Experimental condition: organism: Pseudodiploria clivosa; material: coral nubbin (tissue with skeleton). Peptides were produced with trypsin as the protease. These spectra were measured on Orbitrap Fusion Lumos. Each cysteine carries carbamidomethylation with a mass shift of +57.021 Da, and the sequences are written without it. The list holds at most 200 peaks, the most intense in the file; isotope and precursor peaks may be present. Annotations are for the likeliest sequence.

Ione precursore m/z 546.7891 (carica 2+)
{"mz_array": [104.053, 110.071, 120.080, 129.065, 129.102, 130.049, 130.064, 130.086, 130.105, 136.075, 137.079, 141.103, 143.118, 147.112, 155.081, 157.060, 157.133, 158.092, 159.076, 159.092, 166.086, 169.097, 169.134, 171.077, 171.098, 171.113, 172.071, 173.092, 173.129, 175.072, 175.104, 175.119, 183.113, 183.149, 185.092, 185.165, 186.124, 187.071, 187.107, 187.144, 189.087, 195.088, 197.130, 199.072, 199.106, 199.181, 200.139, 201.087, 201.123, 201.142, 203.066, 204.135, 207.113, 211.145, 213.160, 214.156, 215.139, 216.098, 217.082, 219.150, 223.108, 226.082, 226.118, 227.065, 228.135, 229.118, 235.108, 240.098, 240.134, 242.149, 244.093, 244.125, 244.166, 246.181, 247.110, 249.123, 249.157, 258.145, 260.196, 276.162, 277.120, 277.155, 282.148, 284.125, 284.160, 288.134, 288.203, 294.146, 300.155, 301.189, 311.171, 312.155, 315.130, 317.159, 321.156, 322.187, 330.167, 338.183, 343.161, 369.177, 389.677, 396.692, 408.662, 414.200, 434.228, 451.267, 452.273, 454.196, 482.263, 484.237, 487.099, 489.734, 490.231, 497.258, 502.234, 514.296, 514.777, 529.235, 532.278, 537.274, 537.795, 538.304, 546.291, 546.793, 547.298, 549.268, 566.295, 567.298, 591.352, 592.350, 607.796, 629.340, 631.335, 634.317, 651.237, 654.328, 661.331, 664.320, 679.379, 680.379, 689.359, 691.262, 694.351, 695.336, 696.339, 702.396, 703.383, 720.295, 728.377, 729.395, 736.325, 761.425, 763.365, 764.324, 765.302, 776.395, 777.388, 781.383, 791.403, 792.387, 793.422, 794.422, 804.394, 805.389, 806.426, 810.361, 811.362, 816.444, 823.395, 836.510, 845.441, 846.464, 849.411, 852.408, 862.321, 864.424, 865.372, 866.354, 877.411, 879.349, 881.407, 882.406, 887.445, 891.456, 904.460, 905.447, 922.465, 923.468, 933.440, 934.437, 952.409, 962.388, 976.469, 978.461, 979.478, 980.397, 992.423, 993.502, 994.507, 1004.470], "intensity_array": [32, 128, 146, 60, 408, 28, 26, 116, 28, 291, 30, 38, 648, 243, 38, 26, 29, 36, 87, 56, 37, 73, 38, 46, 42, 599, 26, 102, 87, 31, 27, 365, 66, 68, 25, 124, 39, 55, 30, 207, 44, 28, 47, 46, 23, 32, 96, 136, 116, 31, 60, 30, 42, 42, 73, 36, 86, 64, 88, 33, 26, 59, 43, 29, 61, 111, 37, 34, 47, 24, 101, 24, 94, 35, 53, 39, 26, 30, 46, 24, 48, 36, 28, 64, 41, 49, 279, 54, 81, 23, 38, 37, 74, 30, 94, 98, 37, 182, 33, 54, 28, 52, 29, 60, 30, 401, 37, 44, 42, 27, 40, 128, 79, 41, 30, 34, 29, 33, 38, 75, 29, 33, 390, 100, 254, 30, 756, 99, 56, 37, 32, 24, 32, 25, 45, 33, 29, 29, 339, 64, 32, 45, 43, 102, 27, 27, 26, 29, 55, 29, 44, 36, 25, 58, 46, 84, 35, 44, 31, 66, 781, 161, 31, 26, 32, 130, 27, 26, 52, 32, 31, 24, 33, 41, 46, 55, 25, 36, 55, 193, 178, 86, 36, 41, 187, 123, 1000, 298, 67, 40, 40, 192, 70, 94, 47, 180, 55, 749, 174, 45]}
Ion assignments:
- 922.465: y7
- 793.422: y6
- 566.295: y4
- 993.502: y8
- 143.118: a2
- 171.113: b2
- 451.267: y3
- 175.119: y1
- 679.379: y5
- 923.468: y7 13C
- 136.075: immonium Y
- 904.460: y7-18
- 338.183: y2
- 994.507: y8 13C
- 794.422: y6 13C
- 201.087: int AE
- 201.123: int ID-28
- 229.118: int ID
- 173.092: int AE-28
- 244.093: int EN
- 546.793: parent(2+)
- 567.298: y4 13C
- 200.139: int NI-28
- 321.156: y2-17
- 776.395: y6-17
- 300.155: b3
- 315.130: int AEN
- 976.469: y8-17
- 680.379: y5 13C
- 216.098: int EN-28
- 228.135: int NI
- 414.200: b4
- 226.082: int EN-18
- 497.258: y8(2+)
- 452.273: y3 13C
- 277.155: int IY
- 158.092: y1-17
- 343.161: int NID
- 201.142: int NI-28 13C
- 549.268: y4-17
- 137.079: immonium Y 13C
- 282.148: b3-18
Hits:
  VAENIDIYR | almost certain, 99%
Modified residues: none; Theoretical neutral mass: 1091.5611 Da; Explained intensity: 48%; Bonds covered: 8 of 8; Order not fixed by the main ion series: none